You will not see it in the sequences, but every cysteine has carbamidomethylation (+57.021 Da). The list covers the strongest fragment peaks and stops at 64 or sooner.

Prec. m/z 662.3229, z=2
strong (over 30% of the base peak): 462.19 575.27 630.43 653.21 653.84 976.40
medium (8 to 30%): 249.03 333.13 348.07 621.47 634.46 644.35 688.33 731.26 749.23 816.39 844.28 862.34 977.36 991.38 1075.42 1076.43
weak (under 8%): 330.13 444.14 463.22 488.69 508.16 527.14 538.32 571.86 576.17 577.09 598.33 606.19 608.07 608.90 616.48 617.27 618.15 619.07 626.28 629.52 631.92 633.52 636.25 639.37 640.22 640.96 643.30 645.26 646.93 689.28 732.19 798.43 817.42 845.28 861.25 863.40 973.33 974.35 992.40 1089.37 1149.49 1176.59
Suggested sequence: M[Oxidation]TVCQLIEGTR
How sure: very high, 99%
Next best: none found
Molecular formula: C53H94N16O19S2
Mass error: -0.8 ppm
Bonds covered: 9 of 10
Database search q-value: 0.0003
Peak annotations: 249.03 [b(2)] | 330.13 [b(3)-18] | 333.13 [y(3)] | 348.07 [b(3)] | 444.14 [y(4)-18] | 462.19 [y(4)] | 463.22 [y(4) isotope] | 488.69 [y(8)(2+)] | 508.16 [b(4)] | 538.32 [y(9)(2+)] | 575.27 [y(5)] | 576.17 [y(5) isotope] | 618.15 [b(5)-18] | 636.25 [b(5)] | 653.21 [precursor-18(2+)] | 688.33 [y(6)] | 689.28 [y(6) isotope] | 731.26 [b(6)-18] | 749.23 [b(6)] | 798.43 [y(7)-18] | 816.39 [y(7)] | 817.42 [y(7) isotope] | 844.28 [b(7)-18] | 862.34 [b(7)] | 863.40 [b(7) isotope] | 973.33 [b(8)-18] | 976.40 [y(8)] | 977.36 [y(8) isotope] | 991.38 [b(8)] | 992.40 [b(8) isotope] | 1075.42 [y(9)] | 1076.43 [y(9) isotope] | 1149.49 [b(10)] | 1176.59 [y(10)]

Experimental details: Conditions of this sample: run type: standard; material: synthetic tryptic peptide pool. Measured on Orbitrap Fusion ETD (CID). MS2 resolution: low (0.5 m/z tolerance). Source: synthetic peptides.